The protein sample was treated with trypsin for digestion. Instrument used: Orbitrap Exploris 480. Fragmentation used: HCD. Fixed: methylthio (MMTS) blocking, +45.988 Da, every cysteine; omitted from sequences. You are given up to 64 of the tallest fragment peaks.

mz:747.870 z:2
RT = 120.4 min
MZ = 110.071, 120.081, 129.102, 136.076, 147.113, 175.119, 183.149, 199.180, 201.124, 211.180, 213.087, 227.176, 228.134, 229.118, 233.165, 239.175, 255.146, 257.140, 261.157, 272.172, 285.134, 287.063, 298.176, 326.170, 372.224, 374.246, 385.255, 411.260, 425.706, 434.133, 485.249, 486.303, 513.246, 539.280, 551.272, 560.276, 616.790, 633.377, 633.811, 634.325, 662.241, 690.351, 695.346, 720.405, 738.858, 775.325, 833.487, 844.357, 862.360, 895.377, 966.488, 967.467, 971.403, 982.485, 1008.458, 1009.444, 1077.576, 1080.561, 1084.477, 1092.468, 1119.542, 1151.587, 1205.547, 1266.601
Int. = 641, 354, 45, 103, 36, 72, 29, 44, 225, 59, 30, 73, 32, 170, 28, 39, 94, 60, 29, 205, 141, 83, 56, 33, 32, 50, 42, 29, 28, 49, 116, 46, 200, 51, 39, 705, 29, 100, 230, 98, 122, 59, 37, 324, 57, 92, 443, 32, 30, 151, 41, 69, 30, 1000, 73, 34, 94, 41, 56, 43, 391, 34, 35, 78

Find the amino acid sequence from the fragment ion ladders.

The precursor appears at m/z 747.870 with charge 2+; its neutral mass is 1493.725 Da.

y series from the C-terminal end, starting value H2O + H+ (19.018):
y1 175.119: +156.101 = R
y2 272.172: +97.053 = P
y3 385.255: +113.083 = L/I
y4 486.303: +101.048 = T
y5 633.377: +147.074 = F
y6 720.405: +87.028 = S
y7 833.487: +113.082 = L/I
y8 982.485: +148.998 = C(+45.99)
y9 1119.542: +137.057 = H
y10 1266.601: +147.059 = F
MH+ minus the last y ion: 228.13 = a gap (residues unknown)

b ladder (N-terminus first), start = proton (1.007):
b2 229.118: +228.111 = a gap that may be D + L/I, or E + V, or M + P (this step gives no order)
b4 513.246: +284.128 = a gap that may be F + H (this step gives no order)
b5 662.241: +148.995 = C(+45.99)
b6 775.325: +113.084 = L/I
b7 862.360: +87.035 = S

Putting the steps together: <228.111>FHCLSFTLPR. This is not a full sequence. I and L are not distinguished.

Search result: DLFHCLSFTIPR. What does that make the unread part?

Gap 228.111 -> DL (228.111)
The peptide's calculated mass is 1493.716 Da.

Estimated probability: 0.99
Labelled peaks:
982.485  y8
560.276  y9++
110.071  Imm-H
833.487  y7
1119.542  y9
120.081  Imm-F
720.405  y6
633.811  y10++
201.124  a2
272.172  y2
513.246  b4
229.118  b2
285.134  internal FH
662.241  b5
485.249  a4
633.377  y5
255.146  y2-NH3
775.325  b6
287.063  internal HC
1266.601  y10
175.119  y1
257.140  internal FH-CO
690.351  y11++
738.858  prec-H2O++
434.133  internal FHC
486.303  y4
1092.468  b9-H2O
385.255  y3
551.272  y9-H2O++
1205.547  b10-H2O
844.357  b7-H2O
862.360  b7